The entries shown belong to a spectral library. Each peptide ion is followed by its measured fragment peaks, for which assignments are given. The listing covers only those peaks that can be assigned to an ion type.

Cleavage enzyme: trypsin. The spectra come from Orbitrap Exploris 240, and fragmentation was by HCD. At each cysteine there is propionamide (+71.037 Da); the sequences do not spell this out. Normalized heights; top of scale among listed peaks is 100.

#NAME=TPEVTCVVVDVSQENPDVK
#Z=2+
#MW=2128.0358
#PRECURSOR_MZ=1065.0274
171.113: 13 a2
199.108: 25 b2
213.087: 6 int(PD)
227.103: 14 int(PE)
246.181: 21 y2
310.141: 7 b3-H2O
312.156: 7 int(PDV)
326.171: 21 int(PEV)
328.150: 56 b3
375.169: 7 int(VTC)
399.224: 21 a4
409.208: 20 b4-H2O
427.218: 58 b4
458.261: 49 y4
474.238: 6 int(VTCV)
510.254: 18 b5-H2O
528.266: 28 b5
572.304: 26 y5
601.263: 5 int(PEVTC)
674.314: 8 a6
684.307: 10 b6-H2O
700.333: 6 int(PEVTCV)
701.348: 17 y6
702.314: 17 b6
773.386: 11 a7
801.380: 29 b7
829.405: 10 y7
882.433: 7 b8-H2O
900.446: 28 b8
916.437: 43 y8
981.510: 6 b9-H2O
999.515: 15 b9
1014.496: 6 y18²⁺
1015.505: 33 y9
1056.011: 8 prec-H2O²⁺
1114.540: 17 b10
1130.530: 64 y10
1213.611: 6 b11
1229.599: 80 y11
1328.670: 100 y12
1427.736: 41 y13
1601.784: 49 y14
1702.837: 68 y15
1801.892: 11 y16
1930.954: 5 y17
Conf.: 0.99

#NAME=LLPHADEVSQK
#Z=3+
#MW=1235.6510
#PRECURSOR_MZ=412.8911
129.102: 35 y1-H2O
130.086: 12 y1-NH3
147.113: 19 y1
187.108: 7 int(VS)
199.180: 100 a2
207.124: 14 int(PH-CO)
209.103: 8 int(HA)
216.098: 4 int(SQ)
227.175: 16 b2
235.119: 62 int(PH)
257.162: 6 y2-H2O
258.146: 8 y2-NH3
275.172: 5 y2
306.157: 4 int(PHA)
316.114: 4 int(ADE)
324.129: 3 int(HAD)
362.205: 17 y3
421.182: 7 int(PHAD)
448.215: 3 y8-H2O²⁺
448.713: 8 y8-NH3²⁺
457.223: 73 y8²⁺
461.272: 9 y4
496.742: 6 y9-H2O²⁺
505.749: 51 y9²⁺
562.295: 3 y10²⁺
590.316: 9 y5
649.295: 8 int(PHADEV)
705.335: 12 y6
758.375: 3 b7-H2O
759.346: 4 y7-NH3
776.376: 56 y7
913.438: 14 y8
Conf.: 0.99

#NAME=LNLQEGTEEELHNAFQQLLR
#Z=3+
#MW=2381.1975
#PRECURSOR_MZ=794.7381
175.119: 18 y1
200.139: 23 a2
211.107: 19 b2-NH3
228.134: 100 b2
242.150: 15 int(LQ)
258.109: 6 int(QE)
259.090: 4 int(EE)
288.203: 6 y2
324.192: 4 b3-NH3
341.218: 22 b3
356.192: 4 int(NLQ)
371.192: 3 int(LQE)
401.285: 4 y3
452.253: 5 b4-NH3
529.344: 6 y4
563.808: 10 y9²⁺
657.404: 10 y5
684.874: 5 y11²⁺
749.392: 6 y12²⁺
804.476: 13 y6
813.915: 6 y13²⁺
814.415: 7 y13²⁺ M+1
864.440: 7 y14²⁺
875.512: 17 y7
883.942: 5 y15-H2O²⁺
884.439: 7 y15-NH3²⁺
892.952: 33 y15²⁺
948.466: 16 y16-H2O²⁺
957.471: 32 y16²⁺
957.971: 40 y16²⁺ M+1
989.552: 37 y8
1012.504: 8 y17-H2O²⁺
1012.990: 35 y17-NH3²⁺
1021.502: 10 y17²⁺
1078.048: 15 y18²⁺
1126.608: 35 y9
1239.698: 12 y10
1368.746: 8 y11
1497.766: 6 y12
Conf.: 0.99

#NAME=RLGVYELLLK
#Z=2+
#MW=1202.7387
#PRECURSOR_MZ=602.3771
129.102: 65 y1-H2O
130.086: 44 y1-NH3
136.075: 36 immonium Y
143.118: 11 int(LG-CO)
147.113: 78 y1
171.112: 7 int(LG)
199.180: 23 int(LL-CO)
227.174: 10 int(LL)
242.187: 7 y2-H2O
260.196: 47 y2
359.698: 6 b6²⁺
373.281: 9 y3
416.240: 13 b7²⁺
426.282: 5 b4
486.365: 6 y4
589.340: 9 b5
593.867: 7 prec-NH3²⁺
690.389: 6 a6
718.387: 65 b6
803.478: 15 a7
831.470: 89 b7
916.561: 43 a8
927.521: 5 b8-NH3
944.554: 100 b8
1029.644: 28 a9
1057.641: 40 b9
Conf.: 0.99